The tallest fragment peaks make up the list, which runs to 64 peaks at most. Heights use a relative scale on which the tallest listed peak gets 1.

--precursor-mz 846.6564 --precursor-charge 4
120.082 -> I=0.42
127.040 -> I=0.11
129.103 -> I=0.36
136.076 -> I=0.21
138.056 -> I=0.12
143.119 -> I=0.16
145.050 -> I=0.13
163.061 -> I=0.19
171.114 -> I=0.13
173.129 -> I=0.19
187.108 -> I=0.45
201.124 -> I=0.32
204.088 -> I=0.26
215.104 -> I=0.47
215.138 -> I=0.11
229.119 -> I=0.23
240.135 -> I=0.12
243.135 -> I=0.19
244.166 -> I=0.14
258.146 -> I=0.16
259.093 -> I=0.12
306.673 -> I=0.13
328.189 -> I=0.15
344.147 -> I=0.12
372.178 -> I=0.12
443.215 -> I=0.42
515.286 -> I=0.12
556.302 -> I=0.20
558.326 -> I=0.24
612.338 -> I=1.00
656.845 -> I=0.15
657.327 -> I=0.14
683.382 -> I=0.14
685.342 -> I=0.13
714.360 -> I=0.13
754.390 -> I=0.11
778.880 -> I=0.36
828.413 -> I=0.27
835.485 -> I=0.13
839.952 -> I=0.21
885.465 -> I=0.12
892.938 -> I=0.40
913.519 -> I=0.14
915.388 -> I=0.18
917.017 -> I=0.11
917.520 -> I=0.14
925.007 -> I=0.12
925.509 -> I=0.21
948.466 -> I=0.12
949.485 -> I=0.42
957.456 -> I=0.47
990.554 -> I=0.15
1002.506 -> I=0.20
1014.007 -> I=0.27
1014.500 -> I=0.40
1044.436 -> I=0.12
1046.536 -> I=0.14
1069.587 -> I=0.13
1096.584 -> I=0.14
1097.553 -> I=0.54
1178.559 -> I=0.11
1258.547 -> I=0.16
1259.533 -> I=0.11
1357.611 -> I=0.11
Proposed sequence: DVIDIEDDLDDVIEEVEDSKPDTTAPPSSPK
Confidence: 0.99
Could also be: none
Mods: none; Calculated monoisotopic mass: 3382.5675 Da; Precursor error: +8.6 ppm; Matched intensity: 64%; From protein: Calnexin (CANX, P27824); Location: 27-57; Protein's organism: Homo sapiens; Stretches of unproven order: D1-V2, S19-K20, P21-D22, P27-S29, P30-K31
Annotated peaks: y6 at 612.34; y11 at 1097.55; y18++ at 957.46; b2 at 215.10; a2 at 187.11; b4 at 443.22; y19++ M+1 at 1014.50; y17++ at 892.94; y1-H2O at 129.10; y15++ at 778.88; int(ID-CO) at 201.12; y16++ at 828.41; y19++ at 1014.01; int(ID) at 229.12; b5 at 556.30; int(IE) at 243.14; b8 at 915.39; b11 at 1258.55; y5++ at 258.15; b3 at 328.19; y13++ at 656.85; y2 at 244.17; y7 at 683.38; b6 at 685.34; y14++ at 714.36; y6++ at 306.67; int(EE) at 259.09; y18-H2O++ at 948.47; y9 at 885.47; y5 at 515.29; int(DDL) at 344.15; int(IEE) at 372.18; y22++ at 1178.56; b12 at 1357.61; int(IE-CO) at 215.14

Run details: Biological source: Homo sapiens. The spectra were recorded with HCD fragmentation.